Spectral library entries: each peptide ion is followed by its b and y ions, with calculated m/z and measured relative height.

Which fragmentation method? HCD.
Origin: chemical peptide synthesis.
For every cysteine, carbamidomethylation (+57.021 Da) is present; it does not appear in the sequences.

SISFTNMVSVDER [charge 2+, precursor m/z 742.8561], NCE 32
1284.589;0.85 <y11>
1197.557;0.32 <y10>
1050.488;0.91 <y9>
949.441;0.81 <y8>
835.398;0.50 <y7>
781.355;0.05 <b7>
704.357;0.85 <y6>
650.314;0.01 <b6>
605.289;1.00 <y5>
536.271;0.03 <b5>
525.748;0.01 <y9(2+)>
518.257;0.17 <y4>
419.188;0.20 <y3>
304.162;0.84 <y2>
288.155;0.22 <b3>
201.123;0.52 <b2>
175.119;0.16 <y1>

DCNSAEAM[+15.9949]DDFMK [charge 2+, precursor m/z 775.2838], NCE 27
1274.503;0.65 <y11>
1160.460;0.61 <y10>
1073.428;0.77 <y9>
1002.391;0.97 <y8>
873.348;1.00 <y7>
802.311;0.36 <y6>
677.220;0.11 <b6>
655.276;0.20 <y5>
540.249;0.18 <y4>
477.140;0.29 <b4>
425.222;0.18 <y3>
390.108;0.16 <b3>
278.153;0.17 <y2>
276.065;0.94 <b2>
147.113;0.20 <y1>

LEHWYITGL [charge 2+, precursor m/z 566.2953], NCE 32
1000.489;0.10 <b8>
943.467;0.09 <b7>
842.420;0.37 <b6>
729.336;0.82 <b5>
566.272;0.57 <b4>
500.748;0.03 <b8(2+)>
472.237;0.04 <b7(2+)>
403.255;0.02 <y4>
380.193;0.65 <b3>
365.171;0.01 <b5(2+)>
290.171;0.35 <y3>
243.134;0.03 <b2>
189.123;1.00 <y2>
132.102;0.69 <y1>